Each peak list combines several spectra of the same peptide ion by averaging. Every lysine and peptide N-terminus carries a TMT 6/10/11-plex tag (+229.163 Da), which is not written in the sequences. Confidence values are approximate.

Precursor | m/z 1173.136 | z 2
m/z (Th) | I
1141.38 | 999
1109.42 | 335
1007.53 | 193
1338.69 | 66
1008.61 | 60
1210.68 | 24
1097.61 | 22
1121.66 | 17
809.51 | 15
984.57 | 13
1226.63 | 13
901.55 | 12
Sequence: LAM(ox)QEFM(ox)ILPTGAASFK (confidence 0.60)
Identified fragments: y6 (809.51); y8 (1007.53); y8 isotope (1008.61); b9 (1338.69)

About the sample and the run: The sample was prepared from Zea mays. MS/MS fragmentation: CID. Expect fragment mass errors of up to 0.5 m/z.